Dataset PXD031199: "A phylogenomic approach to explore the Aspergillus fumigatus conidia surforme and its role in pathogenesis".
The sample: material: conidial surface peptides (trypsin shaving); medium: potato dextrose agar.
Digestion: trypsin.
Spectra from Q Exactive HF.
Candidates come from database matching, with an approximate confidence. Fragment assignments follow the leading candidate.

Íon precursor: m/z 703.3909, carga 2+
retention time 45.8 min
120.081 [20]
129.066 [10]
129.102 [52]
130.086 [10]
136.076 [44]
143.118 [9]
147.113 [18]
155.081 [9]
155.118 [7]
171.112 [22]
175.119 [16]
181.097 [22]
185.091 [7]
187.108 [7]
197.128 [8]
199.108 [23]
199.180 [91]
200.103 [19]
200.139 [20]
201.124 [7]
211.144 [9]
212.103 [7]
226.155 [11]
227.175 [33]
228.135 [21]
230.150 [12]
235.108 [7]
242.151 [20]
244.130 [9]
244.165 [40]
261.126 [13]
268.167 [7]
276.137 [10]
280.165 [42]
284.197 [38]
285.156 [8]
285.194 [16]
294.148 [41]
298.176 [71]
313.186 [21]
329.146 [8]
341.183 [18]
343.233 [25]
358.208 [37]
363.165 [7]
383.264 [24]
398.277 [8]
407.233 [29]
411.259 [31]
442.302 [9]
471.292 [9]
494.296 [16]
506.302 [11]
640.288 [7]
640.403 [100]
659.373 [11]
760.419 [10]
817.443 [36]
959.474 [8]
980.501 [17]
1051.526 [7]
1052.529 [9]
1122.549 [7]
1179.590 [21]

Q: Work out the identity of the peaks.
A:
147.113,y1
244.165,y2
358.208,y3
471.292,y4
659.373,y6
760.419,y7
817.443,y8
980.501,y9
1179.590,y12
227.175,b2
284.197,b3
129.102,y1-18
130.086,y1-17
226.155,y2-18
341.183,y3-17
199.180,a2
200.103,GAA internal
242.151,LGA internal
313.186,LGAA internal
363.165,GAAY internal
136.076,immonium Y

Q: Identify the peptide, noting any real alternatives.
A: LLGAAYGTSTINPK
Confidence: 99%